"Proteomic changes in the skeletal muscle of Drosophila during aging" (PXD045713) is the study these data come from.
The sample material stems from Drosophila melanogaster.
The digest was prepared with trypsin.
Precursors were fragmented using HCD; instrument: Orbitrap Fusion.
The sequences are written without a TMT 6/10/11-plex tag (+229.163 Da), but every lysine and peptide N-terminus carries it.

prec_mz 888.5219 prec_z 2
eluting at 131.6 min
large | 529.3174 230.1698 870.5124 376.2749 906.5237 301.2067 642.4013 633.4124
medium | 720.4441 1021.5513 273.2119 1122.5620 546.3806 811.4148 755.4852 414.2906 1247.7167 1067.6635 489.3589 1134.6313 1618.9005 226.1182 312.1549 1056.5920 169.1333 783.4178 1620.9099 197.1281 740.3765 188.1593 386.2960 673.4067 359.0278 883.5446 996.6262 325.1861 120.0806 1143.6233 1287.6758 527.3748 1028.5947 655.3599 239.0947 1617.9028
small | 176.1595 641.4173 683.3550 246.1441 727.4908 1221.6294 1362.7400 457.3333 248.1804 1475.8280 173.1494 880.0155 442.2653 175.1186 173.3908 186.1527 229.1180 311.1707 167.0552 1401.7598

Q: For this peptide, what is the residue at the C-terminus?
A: Lysine, written K.

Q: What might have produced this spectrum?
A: ALDLLDWSSGLK (0.99)

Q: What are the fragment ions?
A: y1 376.2749, y2 489.3589, y3 546.3806, y4 633.4124, y5 720.4441, y6 906.5237, y7 1021.5513, y8 1134.6313, y9 1247.7167, y10 1362.7400, y11 1475.8280, b1 301.2067, b2 414.2906, b3 529.3174, b4 642.4013, b5 755.4852, b6 870.5124, b7 1056.5920, b8 1143.6233, b10 1287.6758, a1 273.2119, a2 386.2960, a5 727.4908, a7 1028.5947, LD internal 229.1180, intact tag 230.1698

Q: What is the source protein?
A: GH05617p (Dmel\CG5783, Q9VJ98), residues 89 to 100.

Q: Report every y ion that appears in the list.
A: y1, y2, y3, y4, y5, y6, y7, y8, y9, y10 and y11.

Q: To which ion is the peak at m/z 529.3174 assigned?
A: That's b3 at m/z 529.3174, in other words the first 3 residues (ALD), charge 1+.

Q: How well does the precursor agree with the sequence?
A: A theoretical m/z of 888.5190 puts the error at +3.2 ppm.